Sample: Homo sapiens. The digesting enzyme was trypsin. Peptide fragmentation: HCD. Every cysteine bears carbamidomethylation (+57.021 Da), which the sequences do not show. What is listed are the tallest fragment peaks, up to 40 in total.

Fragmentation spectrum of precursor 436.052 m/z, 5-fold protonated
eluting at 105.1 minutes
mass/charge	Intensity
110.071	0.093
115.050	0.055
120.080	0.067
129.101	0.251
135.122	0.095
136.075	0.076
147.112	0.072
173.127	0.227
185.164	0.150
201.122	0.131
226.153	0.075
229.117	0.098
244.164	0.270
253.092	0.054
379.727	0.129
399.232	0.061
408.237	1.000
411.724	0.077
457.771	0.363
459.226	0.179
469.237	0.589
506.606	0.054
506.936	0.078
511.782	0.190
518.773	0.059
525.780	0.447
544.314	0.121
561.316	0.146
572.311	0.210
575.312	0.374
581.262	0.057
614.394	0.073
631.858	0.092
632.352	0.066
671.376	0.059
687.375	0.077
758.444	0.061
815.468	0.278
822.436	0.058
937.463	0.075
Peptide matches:
* LDKSQIHDIVLVGGSTRIPK, 99%
Molecular formula: C96H166N28O29
Theoretical neutral mass: 2175.2376 Da
Bonds covered: 11 of 19
From protein: Heat shock cognate 71 kDa protein (HSPA8, P11142)
Species: Homo sapiens
Ions assigned: 110.071 -> imm H | 115.050 -> GG internal | 129.101 -> y1-H2O | 147.112 -> y1 | 201.122 -> a2 | 226.153 -> y2-H2O | 229.117 -> b2 | 244.164 -> y2 | 253.092 -> HD internal | 379.727 -> y7²⁺ | 399.232 -> y8-H2O²⁺ | 408.237 -> y8²⁺ | 411.724 -> b7²⁺ | 457.771 -> y9²⁺ | 469.237 -> b8²⁺ | 525.780 -> b9²⁺ | 575.312 -> b10²⁺ | 614.394 -> y5 | 631.858 -> b11²⁺ | 758.444 -> y7 | 815.468 -> y8 | 822.436 -> b7 | 937.463 -> b8